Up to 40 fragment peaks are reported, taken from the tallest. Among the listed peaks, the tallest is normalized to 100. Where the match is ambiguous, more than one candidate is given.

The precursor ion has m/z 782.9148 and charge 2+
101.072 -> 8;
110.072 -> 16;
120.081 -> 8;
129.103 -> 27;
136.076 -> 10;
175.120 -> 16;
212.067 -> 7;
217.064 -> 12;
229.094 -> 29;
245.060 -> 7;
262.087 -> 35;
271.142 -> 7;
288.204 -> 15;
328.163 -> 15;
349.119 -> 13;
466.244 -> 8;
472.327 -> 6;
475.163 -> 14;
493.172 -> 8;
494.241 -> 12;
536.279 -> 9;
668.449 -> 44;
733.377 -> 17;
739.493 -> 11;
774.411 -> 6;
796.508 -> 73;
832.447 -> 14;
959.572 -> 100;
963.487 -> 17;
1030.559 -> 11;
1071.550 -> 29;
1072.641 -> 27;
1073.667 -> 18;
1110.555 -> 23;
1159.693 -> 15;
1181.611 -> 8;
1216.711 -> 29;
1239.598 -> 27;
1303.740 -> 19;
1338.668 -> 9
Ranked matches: {"M(+15.99)NSGSIYGAPVALLR": 0.99}
Modified residues: oxidation on M1
Explained intensity: 53%
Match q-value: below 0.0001
Species: Nitratidesulfovibrio vulgaris
Ions assigned: y1 = 175.120 | y2 = 288.204 | y4 = 472.327 | y6 = 668.449 | y7 = 739.493 | y8 = 796.508 | y9 = 959.572 | y11 = 1159.693 | y12 = 1216.711 | y13 = 1303.740 | b2 = 262.087 | b3 = 349.119 | b5 = 493.172 | b2-NH3 = 245.060 | b5-H2O = 475.163 | imm(Y) = 136.076
Another precursor seems to contribute: NNVEFMVADEASLK, 2+, precursor 783.88. Ions: b2 = 229.094 | b3 = 328.163 | y7 = 733.377 | y8 = 832.447 | y9 = 963.487 | y10 = 1110.555 | y11 = 1239.598 | y12 = 1338.668

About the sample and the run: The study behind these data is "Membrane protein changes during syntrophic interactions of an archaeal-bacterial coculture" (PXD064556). The study covers Nitratidesulfovibrio vulgaris str. Hildenborough and Methanococcus maripaludis S2. Recorded for this sample: material: whole cells; medium: CCMA medium, anaerobic, 37 °C; time: stationary phase. The digestion used trypsin. MS2 spectra: HCD, acquired on Orbitrap Exploris 480.